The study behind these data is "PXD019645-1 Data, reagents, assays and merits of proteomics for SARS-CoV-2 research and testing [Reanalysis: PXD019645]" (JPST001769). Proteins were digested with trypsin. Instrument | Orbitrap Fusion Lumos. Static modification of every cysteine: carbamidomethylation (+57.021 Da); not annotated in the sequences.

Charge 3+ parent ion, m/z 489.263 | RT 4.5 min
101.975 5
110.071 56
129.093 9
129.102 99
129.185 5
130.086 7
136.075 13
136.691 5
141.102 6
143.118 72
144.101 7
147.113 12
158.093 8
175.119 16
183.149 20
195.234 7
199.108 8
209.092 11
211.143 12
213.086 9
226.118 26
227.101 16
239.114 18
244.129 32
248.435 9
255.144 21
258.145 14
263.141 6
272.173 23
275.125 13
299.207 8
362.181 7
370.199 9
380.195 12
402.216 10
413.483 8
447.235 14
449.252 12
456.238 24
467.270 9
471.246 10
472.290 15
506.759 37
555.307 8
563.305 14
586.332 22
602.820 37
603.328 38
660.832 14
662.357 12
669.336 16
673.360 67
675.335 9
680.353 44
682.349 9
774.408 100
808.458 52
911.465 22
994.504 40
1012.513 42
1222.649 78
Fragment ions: 110.071 (immonium H) | 158.093 (y1-NH3) | 175.119 (y1) | 183.149 (internal PL-CO) | 211.143 (internal PL) | 213.086 (internal DP) | 226.118 (b2-H2O) | 227.101 (b2-NH3) | 239.114 (internal TH) | 244.129 (b2) | 255.144 (y2-NH3) | 272.173 (y2) | 447.235 (y8-H2O^2) | 449.252 (internal PLTH) | 456.238 (y8^2) | 472.290 (y4) | 506.759 (y9^2) | 555.307 (b5) | 563.305 (y10^2) | 586.332 (y5) | 602.820 (y11-H2O^2) | 660.832 (y12-NH3^2) | 669.336 (y12^2) | 673.360 (y6) | 675.335 (b6-NH3) | 774.408 (y7) | 911.465 (y8) | 994.504 (b9) | 1012.513 (y9) | 1222.649 (y11)
Match: KDPLTHTSNSLPR
Confidence: almost certain, 99%
Runners-up: nothing close
Modifications: none
Molecular formula: C62H104N20O21
Theoretical neutral mass: 1464.7685 Da
Bonds covered: 11 of 12
Residues the ladder does not order: S10-L11